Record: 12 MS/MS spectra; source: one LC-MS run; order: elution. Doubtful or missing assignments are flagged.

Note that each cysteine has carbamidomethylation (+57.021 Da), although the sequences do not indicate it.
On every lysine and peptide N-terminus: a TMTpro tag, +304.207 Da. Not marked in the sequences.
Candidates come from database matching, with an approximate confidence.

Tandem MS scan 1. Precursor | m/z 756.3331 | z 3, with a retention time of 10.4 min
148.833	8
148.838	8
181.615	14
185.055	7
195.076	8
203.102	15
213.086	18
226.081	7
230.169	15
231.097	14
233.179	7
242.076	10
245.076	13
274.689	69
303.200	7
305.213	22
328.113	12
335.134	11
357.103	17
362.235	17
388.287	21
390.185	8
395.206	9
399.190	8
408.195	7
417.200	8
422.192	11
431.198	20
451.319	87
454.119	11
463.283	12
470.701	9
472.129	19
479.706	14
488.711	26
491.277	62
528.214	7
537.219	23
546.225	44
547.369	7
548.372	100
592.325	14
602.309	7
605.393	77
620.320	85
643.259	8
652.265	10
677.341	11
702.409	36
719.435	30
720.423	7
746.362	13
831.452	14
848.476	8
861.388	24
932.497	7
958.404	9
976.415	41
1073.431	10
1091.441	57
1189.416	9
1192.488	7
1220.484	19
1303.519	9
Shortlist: {"GEEGS[Phospho]DDDETENGPK": "99%"}
Identified fragments: 203.102 -> int(ET-28), 213.086 -> int(ET-18), 231.097 -> int(ET), 245.076 -> int(DE), 274.689 -> y2^2+, 303.200 -> y3^2+, 305.213 -> cleaved tag, 362.235 -> b1, 451.319 -> y1, 463.283 -> a2, 491.277 -> b2, 548.372 -> y2, 592.325 -> a3, 602.309 -> b3-18, 605.393 -> y3, 620.320 -> b3, 677.341 -> b4, 702.409 -> y4-17, 719.435 -> y4, 746.362 -> b5-98, 831.452 -> y5-17, 848.476 -> y5, 861.388 -> b6-98, 932.497 -> y6-17, 976.415 -> b7-98, 1091.441 -> b8-98, 1189.416 -> b8, 1220.484 -> b9-98

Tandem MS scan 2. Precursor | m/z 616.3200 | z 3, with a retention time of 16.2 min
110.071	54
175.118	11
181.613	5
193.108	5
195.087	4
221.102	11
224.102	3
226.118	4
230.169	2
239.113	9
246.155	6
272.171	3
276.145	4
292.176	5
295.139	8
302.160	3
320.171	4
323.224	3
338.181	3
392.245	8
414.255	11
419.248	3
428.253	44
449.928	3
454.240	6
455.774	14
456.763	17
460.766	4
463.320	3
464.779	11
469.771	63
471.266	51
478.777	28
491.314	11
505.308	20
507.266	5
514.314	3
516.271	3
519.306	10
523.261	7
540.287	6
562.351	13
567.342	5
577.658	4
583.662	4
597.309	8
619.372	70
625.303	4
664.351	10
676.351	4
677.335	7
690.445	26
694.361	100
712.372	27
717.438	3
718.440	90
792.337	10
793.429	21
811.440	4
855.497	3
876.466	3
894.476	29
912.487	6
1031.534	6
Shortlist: {"SVAGVHTVPGS[Phospho]PQAR": "98%"}
Identified fragments: 110.071 -> Imm-H, 175.118 -> y1, 221.102 -> int(HT-18), 226.118 -> int(PQ), 239.113 -> int(HT), 246.155 -> y2, 320.171 -> int(VHT-18), 338.181 -> int(VHT), 392.245 -> b1, 419.248 -> b6-18^2+, 428.253 -> b6^2+, 454.240 -> y4-17, 463.320 -> a2, 469.771 -> b7-18^2+, 471.266 -> y4, 478.777 -> b7^2+, 491.314 -> b2, 516.271 -> y10-98^2+, 519.306 -> b8-18^2+, 540.287 -> y5-98, 562.351 -> b3, 583.662 -> prec-98^3+, 597.309 -> y6-98, 619.372 -> b4, 690.445 -> a5, 694.361 -> y7-98, 718.440 -> b5, 792.337 -> y7, 793.429 -> y8-98, 855.497 -> b6, 894.476 -> y9-98, 1031.534 -> y10-98

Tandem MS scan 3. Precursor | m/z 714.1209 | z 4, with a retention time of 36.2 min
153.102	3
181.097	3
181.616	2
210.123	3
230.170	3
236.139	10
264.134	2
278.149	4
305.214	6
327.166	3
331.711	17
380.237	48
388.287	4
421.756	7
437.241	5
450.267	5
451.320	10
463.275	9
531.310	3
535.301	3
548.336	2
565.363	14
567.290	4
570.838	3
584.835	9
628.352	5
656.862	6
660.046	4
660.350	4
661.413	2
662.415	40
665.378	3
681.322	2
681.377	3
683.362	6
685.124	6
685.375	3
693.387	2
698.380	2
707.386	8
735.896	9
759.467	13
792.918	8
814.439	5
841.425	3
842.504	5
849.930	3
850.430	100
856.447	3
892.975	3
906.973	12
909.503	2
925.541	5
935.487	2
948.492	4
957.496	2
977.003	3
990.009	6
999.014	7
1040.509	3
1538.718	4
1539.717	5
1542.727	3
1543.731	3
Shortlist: {"PEEGRPVVSGTGNDITT[Phospho]PPNK": "98%"}
Identified fragments: 305.214 -> cleaved tag, 331.711 -> y3^2+, 380.237 -> y4^2+, 421.756 -> y5-98^2+, 437.241 -> b5^2+, 451.320 -> y1, 531.310 -> b2, 535.301 -> b7^2+, 548.336 -> y2-17, 565.363 -> y2, 584.835 -> b8^2+, 628.352 -> b9^2+, 656.862 -> b10^2+, 660.350 -> b3, 662.415 -> y3, 698.380 -> b11-18^2+, 707.386 -> b11^2+, 735.896 -> b12^2+, 759.467 -> y4, 792.918 -> b13^2+, 841.425 -> b14-18^2+, 842.504 -> y5-98, 850.430 -> b14^2+, 856.447 -> b5-17, 906.973 -> b15^2+, 948.492 -> b16-18^2+, 957.496 -> b16^2+, 999.014 -> b17-98^2+

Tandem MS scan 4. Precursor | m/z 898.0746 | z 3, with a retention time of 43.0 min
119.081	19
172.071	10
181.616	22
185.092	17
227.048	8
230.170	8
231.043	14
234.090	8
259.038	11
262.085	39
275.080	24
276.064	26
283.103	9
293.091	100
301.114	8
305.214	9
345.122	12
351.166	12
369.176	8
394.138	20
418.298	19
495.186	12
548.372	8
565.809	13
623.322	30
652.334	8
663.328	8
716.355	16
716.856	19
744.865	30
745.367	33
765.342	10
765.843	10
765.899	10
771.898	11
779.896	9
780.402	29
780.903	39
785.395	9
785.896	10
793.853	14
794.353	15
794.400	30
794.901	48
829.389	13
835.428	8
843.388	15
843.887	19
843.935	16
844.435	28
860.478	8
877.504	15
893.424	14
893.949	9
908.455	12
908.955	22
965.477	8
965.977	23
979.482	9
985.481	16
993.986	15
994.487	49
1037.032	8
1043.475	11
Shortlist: {"LSSERPSS[Phospho]DGEGVVENGITTCN": "60%", "LSSERPS[Phospho]SDGEGVVENGITTCN": "40%"}
The peaks do not settle the modification site.
Identified fragments for the first candidate: 275.080 -> y2-18, 276.064 -> y2-17, 283.103 -> int(ENG-18), 293.091 -> y2, 301.114 -> int(ENG), 305.214 -> cleaved tag, 394.138 -> y3, 418.298 -> b1, 495.186 -> y4, 565.809 -> b8-98^2+, 623.322 -> b9-98^2+, 716.355 -> b11-98^2+, 716.856 -> b11-98^2+ 13C, 744.865 -> b12-98^2+, 745.367 -> b12-98^2+ 13C, 765.342 -> b11^2+, 765.843 -> b11^2+ 13C, 793.853 -> b12^2+, 794.353 -> b12^2+ 13C, 794.400 -> b13-98^2+, 794.901 -> b13-98^2+ 13C, 843.388 -> b13^2+, 843.887 -> b13^2+ 13C, 843.935 -> b14-98^2+, 844.435 -> b14-98^2+ 13C, 860.478 -> b5-17, 877.504 -> b5, 908.455 -> b15-98^2+, 908.955 -> b15-98^2+ 13C, 965.477 -> b16-98^2+, 993.986 -> b17-98^2+

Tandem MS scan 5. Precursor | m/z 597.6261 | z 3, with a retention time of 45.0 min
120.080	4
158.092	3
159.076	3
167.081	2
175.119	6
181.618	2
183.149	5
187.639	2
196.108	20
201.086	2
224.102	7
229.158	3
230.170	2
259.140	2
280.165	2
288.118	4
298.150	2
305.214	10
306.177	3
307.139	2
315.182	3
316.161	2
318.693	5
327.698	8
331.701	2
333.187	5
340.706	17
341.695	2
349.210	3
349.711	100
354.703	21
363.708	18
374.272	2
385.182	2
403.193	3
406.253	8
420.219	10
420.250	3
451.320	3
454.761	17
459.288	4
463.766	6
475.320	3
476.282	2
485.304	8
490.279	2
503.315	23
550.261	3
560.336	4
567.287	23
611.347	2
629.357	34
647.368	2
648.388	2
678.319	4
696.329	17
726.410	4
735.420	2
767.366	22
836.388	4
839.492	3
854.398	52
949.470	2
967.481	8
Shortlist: {"PTGS[Phospho]PLSAEFSGTR": "99%"}
Identified fragments: 120.080 -> Imm-F, 158.092 -> y1-17, 159.076 -> int(TG), 175.119 -> y1, 201.086 -> int(AE), 259.140 -> y2-17, 288.118 -> int(SAE), 305.214 -> cleaved tag, 316.161 -> y3-17, 333.187 -> y3, 374.272 -> a1, 403.193 -> y4-17, 420.219 -> y4, 475.320 -> a2, 485.304 -> b2-18, 503.315 -> b2, 550.261 -> y5-17, 560.336 -> b3, 567.287 -> y5, 629.357 -> b4-98, 678.319 -> y6-18, 696.329 -> y6, 726.410 -> b5-98, 767.366 -> y7, 836.388 -> y8-18, 839.492 -> b6-98, 854.398 -> y8, 949.470 -> y9-18, 967.481 -> y9

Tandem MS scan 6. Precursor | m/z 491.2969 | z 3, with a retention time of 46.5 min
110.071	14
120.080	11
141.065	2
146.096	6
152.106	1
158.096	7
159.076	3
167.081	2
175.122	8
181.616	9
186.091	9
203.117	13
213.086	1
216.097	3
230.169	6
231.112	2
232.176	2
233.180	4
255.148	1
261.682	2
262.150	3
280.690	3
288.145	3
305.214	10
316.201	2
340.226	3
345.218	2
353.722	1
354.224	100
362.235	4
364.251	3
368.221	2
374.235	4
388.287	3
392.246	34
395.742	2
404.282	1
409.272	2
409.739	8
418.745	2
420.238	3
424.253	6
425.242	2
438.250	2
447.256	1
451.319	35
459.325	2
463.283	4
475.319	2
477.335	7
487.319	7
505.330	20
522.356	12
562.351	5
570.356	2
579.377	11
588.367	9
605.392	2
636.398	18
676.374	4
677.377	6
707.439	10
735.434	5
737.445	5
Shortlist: {"SLT[Dehydrated]FTGGAK": "90%"}
Identified fragments: 120.080 -> Imm-F, 216.097 -> int(TGG), 261.682 -> y2^2+, 305.214 -> cleaved tag, 364.251 -> a1, 392.246 -> b1, 451.319 -> y1, 477.335 -> a2, 487.319 -> b2-18, 505.330 -> b2, 522.356 -> y2, 562.351 -> y3-17, 570.356 -> b3-18, 579.377 -> y3, 588.367 -> b3, 636.398 -> y4, 707.439 -> a4, 735.434 -> b4, 737.445 -> y5

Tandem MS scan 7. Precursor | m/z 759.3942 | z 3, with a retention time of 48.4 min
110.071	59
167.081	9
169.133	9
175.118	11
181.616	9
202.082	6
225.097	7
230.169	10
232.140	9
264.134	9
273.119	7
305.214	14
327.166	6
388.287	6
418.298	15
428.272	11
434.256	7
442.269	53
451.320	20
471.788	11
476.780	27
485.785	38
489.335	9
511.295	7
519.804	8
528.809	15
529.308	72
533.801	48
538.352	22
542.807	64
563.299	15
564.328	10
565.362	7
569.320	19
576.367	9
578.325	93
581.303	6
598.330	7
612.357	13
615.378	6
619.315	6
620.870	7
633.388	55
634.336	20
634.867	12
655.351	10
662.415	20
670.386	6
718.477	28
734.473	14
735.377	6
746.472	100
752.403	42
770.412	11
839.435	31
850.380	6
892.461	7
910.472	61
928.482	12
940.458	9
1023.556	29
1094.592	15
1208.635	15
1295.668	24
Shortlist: {"LASGLHSNAIASPGS[Phospho]PSLGR": "98%"}
Identified fragments: 110.071 -> Imm-H, 175.118 -> y1, 202.082 -> int(SN), 225.097 -> int(HS), 232.140 -> y2, 273.119 -> int(SNA), 305.214 -> cleaved tag, 418.298 -> b1, 442.269 -> b6^2+, 476.780 -> b7-18^2+, 485.785 -> b7^2+, 489.335 -> b2, 511.295 -> y5-18, 529.308 -> y5, 533.801 -> b8-18^2+, 542.807 -> b8^2+, 569.320 -> b9-18^2+, 576.367 -> b3, 578.325 -> b9^2+, 598.330 -> y6-98, 615.378 -> b4-18, 633.388 -> b4, 634.867 -> b10^2+, 655.351 -> y7-98, 670.386 -> b11^2+, 718.477 -> a5, 746.472 -> b5, 752.403 -> y8-98, 839.435 -> y9-98, 850.380 -> y8, 910.472 -> y10-98, 1023.556 -> y11-98, 1094.592 -> y12-98, 1208.635 -> y13-98, 1295.668 -> y14-98

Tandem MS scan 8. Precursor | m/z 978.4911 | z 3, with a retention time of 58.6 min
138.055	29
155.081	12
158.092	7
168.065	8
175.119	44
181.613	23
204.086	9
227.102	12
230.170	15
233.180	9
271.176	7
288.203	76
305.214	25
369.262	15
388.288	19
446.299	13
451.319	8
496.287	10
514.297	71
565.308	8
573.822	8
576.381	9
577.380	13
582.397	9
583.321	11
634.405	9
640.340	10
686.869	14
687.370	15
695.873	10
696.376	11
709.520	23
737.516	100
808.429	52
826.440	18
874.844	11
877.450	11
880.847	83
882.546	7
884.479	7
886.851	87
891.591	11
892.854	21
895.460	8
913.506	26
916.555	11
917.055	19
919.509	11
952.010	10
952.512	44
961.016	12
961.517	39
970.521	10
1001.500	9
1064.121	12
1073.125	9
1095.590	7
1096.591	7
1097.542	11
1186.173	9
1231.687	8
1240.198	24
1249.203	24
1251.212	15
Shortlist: {"KPGPPLS[Phospho]PEIRS[Phospho]PAGS[Phospho]PELR": "75%", "another sequence or form": "25%"}
Identified fragments: 158.092 -> y1-17, 175.119 -> y1, 271.176 -> y2-17, 288.203 -> y2, 305.214 -> cleaved tag, 369.262 -> b1^2+, 446.299 -> b3^2+, 496.287 -> y4-18, 514.297 -> y4, 583.321 -> y5-98, 634.405 -> b7-98^2+, 640.340 -> y6-98, 709.520 -> a1, 737.516 -> b1, 808.429 -> y8-98, 891.591 -> b3

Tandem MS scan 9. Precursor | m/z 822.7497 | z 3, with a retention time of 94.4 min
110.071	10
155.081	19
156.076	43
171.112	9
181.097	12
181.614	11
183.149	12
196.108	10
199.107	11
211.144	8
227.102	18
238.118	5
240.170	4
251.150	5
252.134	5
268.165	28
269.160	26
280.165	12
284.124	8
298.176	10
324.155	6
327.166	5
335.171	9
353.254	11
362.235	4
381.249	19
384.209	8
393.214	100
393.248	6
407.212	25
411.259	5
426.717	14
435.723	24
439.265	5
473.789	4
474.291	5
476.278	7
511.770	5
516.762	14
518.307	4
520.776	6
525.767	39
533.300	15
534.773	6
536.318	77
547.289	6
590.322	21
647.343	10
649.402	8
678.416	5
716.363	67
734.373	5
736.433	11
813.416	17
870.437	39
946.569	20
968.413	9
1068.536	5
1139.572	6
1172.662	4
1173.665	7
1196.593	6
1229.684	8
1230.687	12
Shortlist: {"GGGGGGS[Phospho]PGPTAGPEPLSLPGILH": "99%"}
Identified fragments: 110.071 -> Imm-H, 155.081 -> int(PG), 156.076 -> y1, 171.112 -> int(GI), 181.097 -> int(PT-18), 183.149 -> int(PL-28), 199.107 -> int(PT), 211.144 -> int(PL), 227.102 -> int(PE), 251.150 -> y2-18, 252.134 -> int(PGP), 268.165 -> int(LPG), 269.160 -> y2, 280.165 -> int(PLS-18), 284.124 -> int(GPE), 298.176 -> int(PLS), 324.155 -> int(PEP), 327.166 -> int(GPTA), 362.235 -> b1, 381.249 -> int(LPGI), 411.259 -> int(PLSL), 439.265 -> y4, 473.789 -> y9^2+, 474.291 -> y9^2+ 13C, 476.278 -> b3, 533.300 -> b4, 536.318 -> y5, 590.322 -> b5, 647.343 -> b6, 649.402 -> y6, 716.363 -> b7-98, 736.433 -> y7, 813.416 -> b8-98, 870.437 -> b9-98, 946.569 -> y9, 968.413 -> b9, 1068.536 -> b11-98, 1139.572 -> b12-98, 1172.662 -> y11, 1196.593 -> b13-98, 1229.684 -> y12

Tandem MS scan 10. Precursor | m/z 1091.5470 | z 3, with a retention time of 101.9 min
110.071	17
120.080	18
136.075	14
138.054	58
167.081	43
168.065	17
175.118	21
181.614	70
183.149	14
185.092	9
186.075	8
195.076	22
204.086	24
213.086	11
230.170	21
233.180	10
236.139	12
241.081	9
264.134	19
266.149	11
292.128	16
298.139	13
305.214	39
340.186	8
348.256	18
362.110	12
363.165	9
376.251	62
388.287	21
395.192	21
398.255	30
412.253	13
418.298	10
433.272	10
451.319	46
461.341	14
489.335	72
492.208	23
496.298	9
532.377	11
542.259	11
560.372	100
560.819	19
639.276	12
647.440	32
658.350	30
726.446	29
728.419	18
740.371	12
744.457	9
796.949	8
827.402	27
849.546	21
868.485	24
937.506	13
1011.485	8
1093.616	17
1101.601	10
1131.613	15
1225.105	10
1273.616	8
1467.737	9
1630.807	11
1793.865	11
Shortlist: {"ALAPS[Phospho]PPAEFIYYCVDEDELKR at M+1": "90%"}
Identified fragments: 120.080 -> Imm-F, 136.075 -> Imm-Y, 175.118 -> y1, 266.149 -> int(PPA), 298.139 -> int(PAE), 305.214 -> cleaved tag, 348.256 -> a1, 362.110 -> int(PS[Phospho]P), 376.251 -> b1, 395.192 -> int(PPAE), 461.341 -> a2, 489.335 -> b2, 532.377 -> a3, 542.259 -> int(PPAEF), 560.372 -> b3, 726.446 -> b5-98, 849.546 -> y4, 1093.616 -> y6, 1467.737 -> y9, 1630.807 -> y10, 1793.865 -> y11

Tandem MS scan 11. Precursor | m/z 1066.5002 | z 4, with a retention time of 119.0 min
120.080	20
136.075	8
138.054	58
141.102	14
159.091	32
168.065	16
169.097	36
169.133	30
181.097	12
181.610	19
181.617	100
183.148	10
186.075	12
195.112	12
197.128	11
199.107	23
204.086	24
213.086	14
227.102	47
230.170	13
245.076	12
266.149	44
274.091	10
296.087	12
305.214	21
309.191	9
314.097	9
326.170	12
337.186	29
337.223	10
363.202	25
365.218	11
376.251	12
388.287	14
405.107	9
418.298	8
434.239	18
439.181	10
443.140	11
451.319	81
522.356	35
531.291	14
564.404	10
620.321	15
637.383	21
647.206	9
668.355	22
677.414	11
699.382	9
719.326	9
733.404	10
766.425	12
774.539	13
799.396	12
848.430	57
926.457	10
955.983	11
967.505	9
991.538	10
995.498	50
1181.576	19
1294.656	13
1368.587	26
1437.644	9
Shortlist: {"AEDLDFWLSTT[Phospho]PPPAPAPAPAPVPS[Phospho]TDECEDAK at M+2": "35%", "AEDLDFWLSTT[Phospho]PPPAPAPAPAPVPST[Phospho]DECEDAK at M+2": "20%", "AEDLDFWLS[Phospho]TTPPPAPAPAPAPVPS[Phospho]TDECEDAK at M+2": "10%", "AEDLDFWLST[Phospho]TPPPAPAPAPAPVPS[Phospho]TDECEDAK at M+2": "10%", "another sequence or form": "25%"}
The peaks do not settle the modification site.
Identified fragments for the first candidate: 120.080 -> Imm-F, 159.091 -> Imm-W, 266.149 -> int(PPA), 305.214 -> cleaved tag, 337.186 -> int(PAPA), 363.202 -> int(PPPA), 365.218 -> int(PAPV), 376.251 -> b1, 405.107 -> int(DEC), 434.239 -> int(PPAPA), 451.319 -> y1, 522.356 -> y2, 531.291 -> int(PPPAPA), 620.321 -> b3, 637.383 -> y3, 719.326 -> y10-98^2+, 733.404 -> b4, 766.425 -> y4, 848.430 -> b5, 926.457 -> y5, 967.505 -> a6, 995.498 -> b6, 1181.576 -> b7, 1294.656 -> b8, 1437.644 -> y10-98

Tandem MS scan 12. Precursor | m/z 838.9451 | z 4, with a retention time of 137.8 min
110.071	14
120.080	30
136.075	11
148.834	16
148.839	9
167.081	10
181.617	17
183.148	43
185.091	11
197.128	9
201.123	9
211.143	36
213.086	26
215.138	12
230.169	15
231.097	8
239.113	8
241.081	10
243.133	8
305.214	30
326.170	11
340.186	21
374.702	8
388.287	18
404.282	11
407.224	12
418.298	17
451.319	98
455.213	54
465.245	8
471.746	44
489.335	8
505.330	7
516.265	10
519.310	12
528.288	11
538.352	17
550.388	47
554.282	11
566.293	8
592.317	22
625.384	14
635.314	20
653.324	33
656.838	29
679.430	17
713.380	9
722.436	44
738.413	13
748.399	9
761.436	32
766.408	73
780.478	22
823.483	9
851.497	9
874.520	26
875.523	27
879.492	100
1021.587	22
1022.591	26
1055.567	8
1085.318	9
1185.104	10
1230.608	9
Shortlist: {"CTSLLPLEDVVSVVTHEDCITEVK at M+1": "90%"}
Identified fragments: 110.071 -> Imm-H, 305.214 -> cleaved tag, 340.186 -> int(PLE), 451.319 -> y1, 455.213 -> int(PLED), 465.245 -> b1, 550.388 -> y2, 554.282 -> int(PLEDV), 566.293 -> b2, 635.314 -> b3-18, 653.324 -> b3, 679.430 -> y3, 738.413 -> a4, 748.399 -> b4-18, 766.408 -> b4, 780.478 -> y4, 851.497 -> a5, 879.492 -> b5

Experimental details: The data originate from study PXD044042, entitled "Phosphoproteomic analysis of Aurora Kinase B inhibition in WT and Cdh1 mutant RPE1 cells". Organism(s): Homo sapiens. Sample conditions: strain: RPE1; material: cells; tmt mix: wild type and Cdh1 mutant, barasertib and untreated. Proteins were proteolysed with trypsin. Recorded with HCD fragmentation (instrument: Orbitrap Eclipse).